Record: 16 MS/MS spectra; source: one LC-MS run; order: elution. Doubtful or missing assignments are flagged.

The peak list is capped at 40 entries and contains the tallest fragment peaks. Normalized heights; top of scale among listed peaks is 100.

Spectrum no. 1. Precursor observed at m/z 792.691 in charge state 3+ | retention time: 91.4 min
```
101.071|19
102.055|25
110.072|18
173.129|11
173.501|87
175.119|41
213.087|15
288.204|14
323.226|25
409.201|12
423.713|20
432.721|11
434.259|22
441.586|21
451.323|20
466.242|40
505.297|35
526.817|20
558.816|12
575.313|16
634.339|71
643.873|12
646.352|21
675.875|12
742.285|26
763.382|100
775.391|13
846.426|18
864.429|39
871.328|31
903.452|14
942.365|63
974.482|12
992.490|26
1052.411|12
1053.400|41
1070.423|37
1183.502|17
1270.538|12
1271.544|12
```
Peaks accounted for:
ion	m/z
y1	175.12
y5	742.29
y6	871.33
y7	942.37
y8	1070.42
y9	1183.50
y10	1270.54
b1	434.26
b2	505.30
b3	634.34
b4	763.38
b5	864.43
b6	992.49
y8-H2O	1052.41
y8-NH3	1053.40
b5-H2O	846.43
b6-H2O	974.48
Q immonium	101.07
E immonium	102.06
y10+i	1271.54
ID: [TMTpro]-EAEETQNSLQAEC[Carbamidomethyl]DQ[Deamidated]YR
Assignment confidence: 0.40

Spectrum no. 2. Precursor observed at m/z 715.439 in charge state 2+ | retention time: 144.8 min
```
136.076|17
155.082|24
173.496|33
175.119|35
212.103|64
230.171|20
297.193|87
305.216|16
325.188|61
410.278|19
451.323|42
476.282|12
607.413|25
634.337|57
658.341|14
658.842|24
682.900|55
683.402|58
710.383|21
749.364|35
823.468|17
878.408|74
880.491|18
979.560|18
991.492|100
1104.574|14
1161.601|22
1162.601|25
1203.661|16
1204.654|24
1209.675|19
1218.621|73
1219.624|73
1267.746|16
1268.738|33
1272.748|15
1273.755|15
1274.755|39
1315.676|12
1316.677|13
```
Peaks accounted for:
ion	m/z
y1	451.32
y3	607.41
b2	476.28
b4	710.38
b5	823.47
b7	979.56
whole tag	305.22
ID: [TMTpro]-NGFSIVGK[TMTpro]
Assignment confidence: 0.25
Lower-ranked matches: [TMTpro]-GFSNLRK[TMTpro] - 0.20; [TMTpro]-FEELGVK[TMTpro] - 0.05
More than one sequence is compatible with the scan.

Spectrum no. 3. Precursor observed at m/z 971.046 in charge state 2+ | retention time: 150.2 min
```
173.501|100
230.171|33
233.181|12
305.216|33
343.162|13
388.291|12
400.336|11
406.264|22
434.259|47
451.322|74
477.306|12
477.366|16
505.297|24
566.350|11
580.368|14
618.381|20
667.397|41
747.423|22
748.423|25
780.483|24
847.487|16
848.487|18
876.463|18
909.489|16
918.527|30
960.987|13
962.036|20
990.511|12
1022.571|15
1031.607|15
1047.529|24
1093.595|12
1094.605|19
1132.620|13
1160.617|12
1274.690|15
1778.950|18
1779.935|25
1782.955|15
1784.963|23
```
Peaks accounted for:
ion	m/z
y1	451.32
y2	566.35
y3	667.40
y4	780.48
b1	434.26
b2	505.30
b3	618.38
b4	747.42
b5	876.46
b6	990.51
b7	1047.53
b8	1160.62
a1	406.26
a2	477.31
a8	1132.62
p-NH3(2+)	962.04
whole tag	305.22
b4+i	748.42
ID: [TMTpro]-EALEENGIITDK[TMTpro] via the M+1 peak
Assignment confidence: 0.99

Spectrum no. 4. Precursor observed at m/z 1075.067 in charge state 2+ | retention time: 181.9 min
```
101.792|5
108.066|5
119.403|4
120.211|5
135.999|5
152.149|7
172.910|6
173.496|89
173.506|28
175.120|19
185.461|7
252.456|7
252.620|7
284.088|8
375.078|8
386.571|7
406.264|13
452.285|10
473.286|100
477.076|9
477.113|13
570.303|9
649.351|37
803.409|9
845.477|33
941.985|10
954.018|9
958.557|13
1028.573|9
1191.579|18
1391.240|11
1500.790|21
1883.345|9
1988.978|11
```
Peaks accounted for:
ion	m/z
y1	175.12
y4	473.29
y7	803.41
y11	1191.58
y14	1500.79
b1	406.26
b3	649.35
b5	845.48
b6	958.56
ID: [TMTpro]-TENPVIMGLSSQN[Deamidated]GQLR
Assignment confidence: 0.85

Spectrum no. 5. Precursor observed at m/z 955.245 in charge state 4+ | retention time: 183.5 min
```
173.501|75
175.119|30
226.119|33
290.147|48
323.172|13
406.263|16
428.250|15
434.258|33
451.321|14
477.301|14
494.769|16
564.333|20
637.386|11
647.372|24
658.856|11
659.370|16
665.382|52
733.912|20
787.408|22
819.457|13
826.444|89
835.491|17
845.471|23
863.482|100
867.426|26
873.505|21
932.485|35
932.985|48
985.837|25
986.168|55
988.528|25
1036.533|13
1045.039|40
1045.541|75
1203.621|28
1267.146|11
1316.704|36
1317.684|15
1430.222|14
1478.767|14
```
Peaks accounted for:
ion	m/z
y1	175.12
y2	290.15
y15(2+)	826.44
y17(2+)	932.49
y19(2+)	1045.04
y28(3+)	985.84
b1	406.26
b2	477.30
b3	564.33
b4	665.38
b6	863.48
y19-NH3(2+)	1036.53
b4-H2O	647.37
b6-H2O	845.47
a4	637.39
a6	835.49
int PQ	226.12
int PPQ	323.17
y17(2+)+i	932.99
y28(3+)+i	986.17
y19(2+)+i	1045.54
ID: [TMTpro]-TASTPTPPQTGGSLEPQPN[Deamidated]GESPQVAVIIRPDDR
Assignment confidence: 0.85

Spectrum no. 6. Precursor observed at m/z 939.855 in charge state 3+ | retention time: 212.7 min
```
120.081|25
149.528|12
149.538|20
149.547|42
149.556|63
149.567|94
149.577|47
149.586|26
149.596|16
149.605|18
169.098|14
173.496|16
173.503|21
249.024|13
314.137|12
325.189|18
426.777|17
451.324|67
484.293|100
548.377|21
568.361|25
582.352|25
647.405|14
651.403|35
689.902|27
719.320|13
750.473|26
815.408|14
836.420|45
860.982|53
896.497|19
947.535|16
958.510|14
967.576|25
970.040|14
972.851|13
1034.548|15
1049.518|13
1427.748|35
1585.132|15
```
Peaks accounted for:
ion	m/z
y1	451.32
y3	651.40
y4	750.47
b2(2+)	426.78
b3	967.58
b3(2+)	484.29
b5(2+)	582.35
b7(2+)	689.90
b10(2+)	860.98
b11(2+)	896.50
b12(2+)	970.04
b13(2+)	1034.55
F immonium	120.08
ID: [TMTpro]-K[TMTpro]DDPVTNLNN[Deamidated]AFEVAEK[TMTpro]
Assignment confidence: 0.65
Lower-ranked matches: [TMTpro]-K[TMTpro]DDPVTNLN[Deamidated]NAFEVAEK[TMTpro] - 0.30
Too few site-determining ions to place the modification firmly.

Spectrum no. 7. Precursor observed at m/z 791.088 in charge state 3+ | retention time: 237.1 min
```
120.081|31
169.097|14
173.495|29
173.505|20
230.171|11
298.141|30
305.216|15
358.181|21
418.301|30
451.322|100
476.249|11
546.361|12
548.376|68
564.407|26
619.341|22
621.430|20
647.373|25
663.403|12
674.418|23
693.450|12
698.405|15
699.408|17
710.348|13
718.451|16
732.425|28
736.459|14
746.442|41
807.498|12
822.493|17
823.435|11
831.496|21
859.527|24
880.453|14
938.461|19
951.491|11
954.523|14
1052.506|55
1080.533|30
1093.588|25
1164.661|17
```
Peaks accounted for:
ion	m/z
y1	451.32
y2	548.38
y3	663.40
b4	710.35
b5	823.44
b6	938.46
b7	1052.51
int PAE	298.14
F immonium	120.08
whole tag	305.22
ID: [TMTpro]-SGC[Carbamidomethyl]TIN[Deamidated]NPAEFIVDPK[TMTpro]
Assignment confidence: 0.85

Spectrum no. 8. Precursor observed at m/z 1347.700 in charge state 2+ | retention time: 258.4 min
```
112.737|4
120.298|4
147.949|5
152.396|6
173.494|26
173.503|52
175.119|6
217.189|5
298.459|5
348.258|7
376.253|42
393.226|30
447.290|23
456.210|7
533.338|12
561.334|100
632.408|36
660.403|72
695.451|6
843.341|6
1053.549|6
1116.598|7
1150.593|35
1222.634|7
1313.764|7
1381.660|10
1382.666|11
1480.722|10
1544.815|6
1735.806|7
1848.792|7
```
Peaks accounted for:
ion	m/z
y1	175.12
y3	393.23
y9	1053.55
y10	1150.59
y12	1381.66
y13	1480.72
b1	376.25
b2	447.29
b3	561.33
b4	660.40
b13	1544.82
a1	348.26
a3	533.34
a4	632.41
int PAGTE	456.21
y12+i	1382.67
ID: [TMTpro]-AANVPAGTEVVC[Carbamidomethyl]APPTAYIDFAR
Assignment confidence: 0.90

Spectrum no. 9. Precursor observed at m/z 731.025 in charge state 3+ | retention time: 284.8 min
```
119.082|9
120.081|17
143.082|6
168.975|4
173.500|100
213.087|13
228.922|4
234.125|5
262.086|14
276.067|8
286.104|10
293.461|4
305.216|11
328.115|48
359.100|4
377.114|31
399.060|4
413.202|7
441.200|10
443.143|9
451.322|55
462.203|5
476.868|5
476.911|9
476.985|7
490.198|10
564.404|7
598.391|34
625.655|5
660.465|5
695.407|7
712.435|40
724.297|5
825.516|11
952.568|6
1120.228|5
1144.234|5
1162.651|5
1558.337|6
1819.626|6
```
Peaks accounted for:
ion	m/z
y1	451.32
y2	598.39
y3	712.44
y4	825.52
b2	262.09
b3	377.11
b4	490.20
b6	724.30
y3-NH3	695.41
b3-H2O	359.10
a4	462.20
int DP	213.09
int C[Carbamidomethyl]D	276.07
int DPD	328.12
int PDDL	441.20
int DPDD	443.14
F immonium	120.08
whole tag	305.22
ID: TC[Carbamidomethyl]DISFSDPDDLLNFK[TMTpro]
Assignment confidence: 0.99

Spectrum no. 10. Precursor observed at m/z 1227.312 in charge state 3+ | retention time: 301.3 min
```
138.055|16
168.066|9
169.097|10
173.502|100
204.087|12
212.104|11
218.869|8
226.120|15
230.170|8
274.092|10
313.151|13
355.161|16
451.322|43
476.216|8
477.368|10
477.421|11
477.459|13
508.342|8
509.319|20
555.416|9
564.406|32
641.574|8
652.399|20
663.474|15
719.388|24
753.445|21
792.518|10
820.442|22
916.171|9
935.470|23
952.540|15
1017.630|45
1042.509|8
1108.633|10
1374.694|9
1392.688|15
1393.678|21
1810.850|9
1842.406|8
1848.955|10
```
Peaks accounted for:
ion	m/z
y1	451.32
y2	564.41
y3	663.47
y4	792.52
y6	1017.63
y6(2+)	509.32
b4	719.39
b5	820.44
b6	935.47
b11	1392.69
int PNT	313.15
int PQE	355.16
int PNTY	476.22
ID: [TMTpro]-DEGLTN[Deamidated]GGTLEPAMPNTYGVEPLPQEVLK[TMTpro] via the M+1 peak
Assignment confidence: 0.90

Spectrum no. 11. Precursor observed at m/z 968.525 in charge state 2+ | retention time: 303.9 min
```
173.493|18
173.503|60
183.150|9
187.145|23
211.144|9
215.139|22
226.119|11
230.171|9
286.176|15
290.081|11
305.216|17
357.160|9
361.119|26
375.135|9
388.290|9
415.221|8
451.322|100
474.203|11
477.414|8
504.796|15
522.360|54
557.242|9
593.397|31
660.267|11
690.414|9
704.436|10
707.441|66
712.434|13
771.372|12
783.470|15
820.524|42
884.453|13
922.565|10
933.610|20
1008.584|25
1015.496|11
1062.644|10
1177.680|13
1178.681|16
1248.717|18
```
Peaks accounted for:
ion	m/z
y1	451.32
y2	522.36
y3	593.40
y4	707.44
y5	820.52
y6	933.61
y7	1062.64
y8	1177.68
y9	1248.72
b2	215.14
b3	286.18
b4	415.22
y4-NH3	690.41
b5-H2O	557.24
a2	187.15
int EC[Carbamidomethyl]	290.08
int AEC[Carbamidomethyl]	361.12
int IAEC[Carbamidomethyl]	474.20
whole tag	305.22
y8+i	1178.68
ID: TIAEC[Carbamidomethyl]LADELINAAK[TMTpro]
Assignment confidence: 0.99

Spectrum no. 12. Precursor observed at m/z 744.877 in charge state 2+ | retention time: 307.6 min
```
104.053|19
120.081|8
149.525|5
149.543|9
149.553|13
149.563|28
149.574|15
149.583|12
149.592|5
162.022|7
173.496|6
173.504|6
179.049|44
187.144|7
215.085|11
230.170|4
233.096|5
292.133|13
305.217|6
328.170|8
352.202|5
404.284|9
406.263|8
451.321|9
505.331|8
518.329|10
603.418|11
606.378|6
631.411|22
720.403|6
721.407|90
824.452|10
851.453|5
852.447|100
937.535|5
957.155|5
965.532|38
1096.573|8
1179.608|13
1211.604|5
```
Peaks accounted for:
ion	m/z
y1	179.05
y2	292.13
b1	406.26
b2	505.33
b3	606.38
b4	721.41
b5	852.45
b6	965.53
b7	1096.57
b8-H2O	1179.61
a5	824.45
a6	937.54
int MT-H2O	215.09
int MT	233.10
M immonium	104.05
whole tag	305.22
ID: [TMTpro]-TVTDMLMTIC[Carbamidomethyl]
Assignment confidence: 0.99

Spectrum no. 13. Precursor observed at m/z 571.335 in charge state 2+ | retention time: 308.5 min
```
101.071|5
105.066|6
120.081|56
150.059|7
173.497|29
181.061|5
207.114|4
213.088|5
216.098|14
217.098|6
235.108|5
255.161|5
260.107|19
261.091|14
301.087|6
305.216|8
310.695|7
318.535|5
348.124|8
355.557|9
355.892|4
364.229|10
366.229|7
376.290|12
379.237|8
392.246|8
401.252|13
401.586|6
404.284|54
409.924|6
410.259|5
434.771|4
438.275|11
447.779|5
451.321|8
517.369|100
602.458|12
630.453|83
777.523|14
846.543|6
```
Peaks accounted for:
ion	m/z
y1	150.06
b1	404.28
b2	517.37
b3	630.45
b4	777.52
y2-H2O	260.11
y2-NH3	261.09
y3-NH3	348.12
b5-H2O	846.54
a1	376.29
a3	602.46
int FS-CO	207.11
int SQ	216.10
int FS-H2O	217.10
int FS	235.11
Q immonium	101.07
F immonium	120.08
whole tag	305.22
ID: [TMTpro]-VLIFSQM
Assignment confidence: 0.95

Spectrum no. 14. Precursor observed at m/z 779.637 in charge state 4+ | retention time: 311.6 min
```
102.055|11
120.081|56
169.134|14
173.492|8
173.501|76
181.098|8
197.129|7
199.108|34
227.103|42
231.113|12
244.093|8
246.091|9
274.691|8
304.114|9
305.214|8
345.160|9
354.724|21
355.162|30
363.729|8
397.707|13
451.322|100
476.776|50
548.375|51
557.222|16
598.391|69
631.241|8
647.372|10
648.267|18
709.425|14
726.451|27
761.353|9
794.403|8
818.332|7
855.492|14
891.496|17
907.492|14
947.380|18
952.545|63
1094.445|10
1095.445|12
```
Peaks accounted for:
ion	m/z
y1	451.32
y2	598.39
y3	726.45
y3(2+)	363.73
y4	855.49
y5	952.55
y5(2+)	476.78
b3	304.11
b6	648.27
b7	761.35
y3-NH3	709.43
b6-NH3	631.24
int PV-CO	169.13
int PT-H2O	181.10
int PV	197.13
int PT	199.11
int PE	227.10
int NE	244.09
int MN	246.09
int MNV	345.16
int PEQ	355.16
int PTEGGD	557.22
E immonium	102.06
F immonium	120.08
whole tag	305.21
ID: SSEMNVLIPTEGGDFNEFPVPEQFK[TMTpro]
Assignment confidence: 0.90

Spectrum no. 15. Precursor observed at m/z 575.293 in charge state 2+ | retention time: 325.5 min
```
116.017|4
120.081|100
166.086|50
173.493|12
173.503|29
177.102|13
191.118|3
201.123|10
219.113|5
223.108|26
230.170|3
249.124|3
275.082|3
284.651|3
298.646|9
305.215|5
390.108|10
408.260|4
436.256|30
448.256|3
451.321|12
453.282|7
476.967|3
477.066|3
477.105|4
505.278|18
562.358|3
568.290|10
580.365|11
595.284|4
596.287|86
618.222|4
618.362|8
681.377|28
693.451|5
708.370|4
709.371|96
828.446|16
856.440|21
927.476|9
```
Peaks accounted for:
ion	m/z
y1	166.09
y2	223.11
b1	436.26
b2	596.29
b3	709.37
b4	856.44
b5	927.48
a1	408.26
a2	568.29
a3	681.38
a4	828.45
int FA-CO	191.12
int FA	219.11
F immonium	120.08
whole tag	305.22
ID: [TMTpro]-MC[Carbamidomethyl]LFAGF
Assignment confidence: 0.98

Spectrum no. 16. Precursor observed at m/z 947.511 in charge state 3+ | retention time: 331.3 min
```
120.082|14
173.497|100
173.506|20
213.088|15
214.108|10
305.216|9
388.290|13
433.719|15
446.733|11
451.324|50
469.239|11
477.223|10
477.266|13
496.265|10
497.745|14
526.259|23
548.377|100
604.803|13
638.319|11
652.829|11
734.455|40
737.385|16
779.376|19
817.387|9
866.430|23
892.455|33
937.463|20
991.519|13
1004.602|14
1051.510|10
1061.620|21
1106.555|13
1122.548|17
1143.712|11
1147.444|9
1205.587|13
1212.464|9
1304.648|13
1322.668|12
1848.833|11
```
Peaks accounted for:
ion	m/z
y1	451.32
y2	548.38
y3	734.46
b3	638.32
b4	737.39
b5	866.43
b6	937.46
b8	1051.51
b9	1122.55
b11	1322.67
b10-H2O	1205.59
b11-H2O	1304.65
int PD	213.09
F immonium	120.08
whole tag	305.22
ID: [TMTpro]-MSDVEAGGATVFPDLGAAIWPK[TMTpro]
Assignment confidence: 0.90

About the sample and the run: The sample derives from Mus musculus. The digesting enzyme was trypsin. Instrument: Orbitrap Fusion (fragmentation by HCD).